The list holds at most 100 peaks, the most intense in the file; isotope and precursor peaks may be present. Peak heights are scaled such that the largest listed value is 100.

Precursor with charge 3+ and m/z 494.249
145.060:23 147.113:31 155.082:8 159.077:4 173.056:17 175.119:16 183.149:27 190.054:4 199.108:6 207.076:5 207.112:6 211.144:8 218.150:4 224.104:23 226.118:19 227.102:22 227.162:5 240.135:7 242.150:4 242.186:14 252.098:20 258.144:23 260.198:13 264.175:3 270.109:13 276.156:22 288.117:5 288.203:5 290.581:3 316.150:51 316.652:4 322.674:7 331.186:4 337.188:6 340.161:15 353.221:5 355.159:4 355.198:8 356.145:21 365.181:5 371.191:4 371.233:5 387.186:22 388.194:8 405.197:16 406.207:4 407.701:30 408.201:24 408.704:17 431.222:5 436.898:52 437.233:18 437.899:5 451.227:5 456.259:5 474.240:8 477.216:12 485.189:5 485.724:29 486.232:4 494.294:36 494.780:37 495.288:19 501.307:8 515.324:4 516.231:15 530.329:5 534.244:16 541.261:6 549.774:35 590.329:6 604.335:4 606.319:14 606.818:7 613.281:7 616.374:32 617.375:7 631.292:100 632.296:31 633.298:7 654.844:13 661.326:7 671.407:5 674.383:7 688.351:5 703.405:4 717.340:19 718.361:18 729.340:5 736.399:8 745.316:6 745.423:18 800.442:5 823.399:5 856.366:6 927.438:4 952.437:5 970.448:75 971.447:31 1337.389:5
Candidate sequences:
1) DGPLKPQNPEEEK	0.99
Mods: none
Calculated mass: 1479.7205 Da
Bond coverage: 10 of 12
Protein: Zinc transporter SLC39A7 (Slc39a7, Q6MGB4)
Residues: 297-309
Measured neutral mass: 1479.725 Da
Residues the ladder does not order: D1-G2, P6-Q7
Annotation: 631.292 -> y5, 970.448 -> y8, 436.898 -> y11 3+, 316.150 -> y5 2+, 549.774 -> y9 2+, 147.113 -> y1, 632.296 -> y5 iso1, 971.447 -> y8 iso1, 485.724 -> y8 2+, 183.149 -> int PL-CO, 258.144 -> y2-H2O, 145.060 -> a2, 387.186 -> y3-H2O, 276.156 -> y2, 227.102 -> int PE, 356.145 -> int PEE, 252.098 -> b3-H2O, 226.118 -> int PQ, 437.233 -> y11 3+ iso1, 173.056 -> b2, 534.244 -> y4, 405.197 -> y3, 516.231 -> y4-H2O, 340.161 -> int PQN, 242.186 -> int LK, 606.319 -> y10 2+, 654.844 -> y11 2+, 270.109 -> b3, 477.216 -> y8-NH3 2+, 155.082 -> int GP, 211.144 -> int PL, 388.194 -> y3-H2O iso1, 736.399 -> b7, 613.281 -> y5-H2O, 633.298 -> y5 iso2, 606.818 -> y10 2+ iso1, 590.329 -> b6-H2O, 541.261 -> y9-NH3 2+, 856.366 -> y7-NH3, 199.108 -> int PE-CO, 952.437 -> y8-H2O, 365.181 -> b4-H2O, 485.189 -> int PEEE, 316.652 -> y5 2+ iso1

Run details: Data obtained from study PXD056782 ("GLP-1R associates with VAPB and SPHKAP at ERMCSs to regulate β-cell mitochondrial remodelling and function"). Source species: Rattus norvegicus. Enzyme used for proteolysis: trypsin. Fragment spectra were generated by HCD and measured on Q Exactive.